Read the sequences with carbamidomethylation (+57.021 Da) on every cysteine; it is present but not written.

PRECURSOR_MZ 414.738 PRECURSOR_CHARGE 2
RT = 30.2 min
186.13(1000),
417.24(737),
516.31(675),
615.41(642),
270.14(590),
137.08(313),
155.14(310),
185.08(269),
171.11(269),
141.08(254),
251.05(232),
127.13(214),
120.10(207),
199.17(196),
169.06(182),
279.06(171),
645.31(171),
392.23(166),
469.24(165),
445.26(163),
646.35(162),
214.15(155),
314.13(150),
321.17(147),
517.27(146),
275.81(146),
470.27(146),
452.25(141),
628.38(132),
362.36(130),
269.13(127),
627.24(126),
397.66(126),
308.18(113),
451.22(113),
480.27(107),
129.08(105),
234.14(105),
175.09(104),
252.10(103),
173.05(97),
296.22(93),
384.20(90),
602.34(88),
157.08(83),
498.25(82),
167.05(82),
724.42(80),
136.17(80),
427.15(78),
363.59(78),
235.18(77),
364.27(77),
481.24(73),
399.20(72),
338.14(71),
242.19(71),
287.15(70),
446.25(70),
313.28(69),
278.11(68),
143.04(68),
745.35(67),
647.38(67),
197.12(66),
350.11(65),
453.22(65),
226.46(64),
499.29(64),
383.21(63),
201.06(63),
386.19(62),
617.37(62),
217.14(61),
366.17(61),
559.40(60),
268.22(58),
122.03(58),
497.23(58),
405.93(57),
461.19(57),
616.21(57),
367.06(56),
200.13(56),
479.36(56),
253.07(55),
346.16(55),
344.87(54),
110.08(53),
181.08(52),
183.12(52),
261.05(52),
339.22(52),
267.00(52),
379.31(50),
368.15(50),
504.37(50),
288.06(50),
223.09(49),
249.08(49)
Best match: NVVVFDK[Label:13C(6)15N(2)] (0.99)
PTMs: a heavy SILAC label on K7
Monoisotopic mass: 827.4633 Da
Stretches of unproven order: N1-V2
Fragment annotation: 120.10 imm F; 137.08 y1-18; 155.14 y1; 186.13 a2; 197.12 b2-17; 214.15 b2; 270.14 y2; 296.22 b3-17; 308.18 y5^2+; 313.28 b3; 399.20 y3-18; 417.24 y3; 516.31 y4; 517.27 y4 M+1; 559.40 b5; 615.41 y5

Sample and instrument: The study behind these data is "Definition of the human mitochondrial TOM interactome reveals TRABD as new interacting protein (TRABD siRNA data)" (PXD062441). The sample originates from Homo sapiens. Recorded for this sample: strain: HEK293 Flp-In T-REx; material: whole cell lysate; medium: SILAC DMEM high glucose with 10% dialyzed FBS; time: 72 h after siRNA transfection; silac mix: TRABD siRNA versus non-targeting siRNA. The digesting enzyme was trypsin. Instrument: Orbitrap Ascend, HCD. Fragment masses are of low resolution, good to about 0.5 m/z.